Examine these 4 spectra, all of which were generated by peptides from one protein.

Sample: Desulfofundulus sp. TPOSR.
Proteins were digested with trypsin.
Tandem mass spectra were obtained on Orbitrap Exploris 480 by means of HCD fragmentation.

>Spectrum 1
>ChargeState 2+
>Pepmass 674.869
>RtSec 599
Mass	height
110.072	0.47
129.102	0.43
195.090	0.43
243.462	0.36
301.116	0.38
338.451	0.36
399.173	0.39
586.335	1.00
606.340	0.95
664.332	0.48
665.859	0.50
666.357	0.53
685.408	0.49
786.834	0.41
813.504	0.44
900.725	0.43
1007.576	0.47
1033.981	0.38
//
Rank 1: HGFGHKVPVQSR
How sure: 99%
Annotation: 110.072 immonium H; 195.090 b2; 399.173 b4; 586.335 y5; 606.340 y11++; 664.332 b6; 665.859 p-H2O++; 666.357 p-NH3++; 685.408 y6; 813.504 y7; 1007.576 y9

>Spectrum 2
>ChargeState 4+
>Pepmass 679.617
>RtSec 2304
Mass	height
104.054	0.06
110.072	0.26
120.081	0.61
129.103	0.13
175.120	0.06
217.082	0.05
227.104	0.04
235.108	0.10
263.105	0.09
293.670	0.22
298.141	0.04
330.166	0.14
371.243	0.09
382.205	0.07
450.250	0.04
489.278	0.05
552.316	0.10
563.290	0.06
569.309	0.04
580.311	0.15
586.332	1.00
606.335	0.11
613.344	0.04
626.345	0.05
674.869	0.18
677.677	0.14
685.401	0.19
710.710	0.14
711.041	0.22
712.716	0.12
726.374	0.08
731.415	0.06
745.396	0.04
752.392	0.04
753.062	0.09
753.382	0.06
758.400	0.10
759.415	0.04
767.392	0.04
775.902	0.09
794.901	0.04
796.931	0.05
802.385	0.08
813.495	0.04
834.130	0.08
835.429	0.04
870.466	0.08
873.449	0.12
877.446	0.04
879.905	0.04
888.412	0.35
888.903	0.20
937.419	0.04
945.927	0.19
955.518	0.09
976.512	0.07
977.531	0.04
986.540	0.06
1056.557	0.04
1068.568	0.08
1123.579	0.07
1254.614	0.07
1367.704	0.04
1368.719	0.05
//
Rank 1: TDLIHPEAVFMLHGFGHKVPVQSR
How sure: 99%
Annotation: 104.054 immonium M; 110.072 immonium H; 120.081 immonium F; 175.120 y1; 217.082 b2; 227.104 PE internal; 293.670 y5++; 298.141 PEA internal; 330.166 b3; 450.250 y12+++; 489.278 y4; 552.316 a5; 569.309 y5-NH3; 580.311 b5; 586.332 y5; 606.335 y11++; 674.869 y12++; 677.677 b18+++; 685.401 y6; 710.710 b19+++; 711.041 b19+++ M+1; 712.716 y19+++; 731.415 y13++; 758.400 y20+++; 796.931 y14++; 813.495 y7; 870.466 y15++; 877.446 b8; 955.518 y17++; 976.512 b9; 1056.557 b19-H2O++; 1068.568 y19++; 1123.579 b10; 1254.614 b11; 1367.704 b12; 1368.719 b12 M+1

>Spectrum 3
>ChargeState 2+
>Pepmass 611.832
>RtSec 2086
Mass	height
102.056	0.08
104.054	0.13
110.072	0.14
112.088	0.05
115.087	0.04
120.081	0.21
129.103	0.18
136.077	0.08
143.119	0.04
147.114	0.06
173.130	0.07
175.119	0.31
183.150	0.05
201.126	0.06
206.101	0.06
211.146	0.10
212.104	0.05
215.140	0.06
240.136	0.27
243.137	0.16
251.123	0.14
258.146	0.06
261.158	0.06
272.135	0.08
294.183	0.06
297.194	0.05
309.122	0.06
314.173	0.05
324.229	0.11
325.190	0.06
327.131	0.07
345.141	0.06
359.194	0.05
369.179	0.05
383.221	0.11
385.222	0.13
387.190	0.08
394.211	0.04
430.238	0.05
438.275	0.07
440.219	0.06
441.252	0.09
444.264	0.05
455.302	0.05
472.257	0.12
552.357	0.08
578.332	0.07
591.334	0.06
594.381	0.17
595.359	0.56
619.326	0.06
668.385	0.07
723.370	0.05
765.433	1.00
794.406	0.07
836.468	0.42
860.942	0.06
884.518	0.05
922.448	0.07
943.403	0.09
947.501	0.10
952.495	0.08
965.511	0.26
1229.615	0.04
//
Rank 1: GSIEAPGGLFFK
How sure: 99%
Annotation: 102.056 immonium E; 120.081 immonium F; 129.103 y1-H2O; 147.114 y1; 212.104 PGG internal; 240.136 b3-H2O; 258.146 b3; 294.183 y2; 314.173 IEA internal; 325.190 PGGL internal; 359.194 a4; 369.179 b4-H2O; 383.221 y7++; 387.190 b4; 440.219 b5-H2O; 441.252 y3; 472.257 PGGLF internal; 619.326 PGGLFF internal; 668.385 y6; 765.433 y7; 836.468 y8; 947.501 y9-H2O; 965.511 y9

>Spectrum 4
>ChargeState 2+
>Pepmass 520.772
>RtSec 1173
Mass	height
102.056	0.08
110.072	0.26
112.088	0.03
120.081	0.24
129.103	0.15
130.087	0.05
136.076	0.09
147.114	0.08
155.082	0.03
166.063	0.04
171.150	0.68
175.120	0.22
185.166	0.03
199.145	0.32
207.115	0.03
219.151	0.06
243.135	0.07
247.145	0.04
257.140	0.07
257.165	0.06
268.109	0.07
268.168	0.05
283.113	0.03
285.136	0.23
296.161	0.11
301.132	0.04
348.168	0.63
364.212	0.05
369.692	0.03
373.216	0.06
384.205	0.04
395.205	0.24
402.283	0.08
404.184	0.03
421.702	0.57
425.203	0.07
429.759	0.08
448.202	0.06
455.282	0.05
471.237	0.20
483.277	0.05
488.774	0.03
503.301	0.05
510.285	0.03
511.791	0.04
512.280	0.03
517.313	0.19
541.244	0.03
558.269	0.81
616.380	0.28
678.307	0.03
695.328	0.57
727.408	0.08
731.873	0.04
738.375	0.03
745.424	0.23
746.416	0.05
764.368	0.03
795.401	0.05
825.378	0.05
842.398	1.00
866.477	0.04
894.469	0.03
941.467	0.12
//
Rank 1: VVFHYGYR
How sure: 99%
Annotation: 110.072 immonium H; 112.088 immonium R-NH3; 120.081 immonium F; 136.076 immonium Y; 171.150 a2; 175.120 y1; 199.145 b2; 219.151 VF-CO internal; 247.145 VF internal; 257.140 FH-CO internal; 285.136 FH internal; 301.132 HY internal; 348.168 y5++; 384.205 VFH internal; 395.205 y3; 421.702 y6++; 448.202 FHY internal; 455.282 a4; 471.237 y7++; 483.277 b4; 541.244 y4-NH3; 558.269 y4; 678.307 y5-NH3; 695.328 y5; 825.378 y6-NH3; 842.398 y6; 941.467 y7

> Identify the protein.
Thiosulfate reductase / polysulfide reductase chain A (SAMN02745219_00144, A0A1M6AHT1, Desulfofundulus thermosubterraneus).

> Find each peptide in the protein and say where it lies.
VVFHYGYR (286-293), GSIEAPGGLFFK (315-326), TDLIHPEAVFMLHGFGHKVPVQSR (635-658), HGFGHKVPVQSR (647-658).

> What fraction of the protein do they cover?
Coverage 6% (44/694 residues).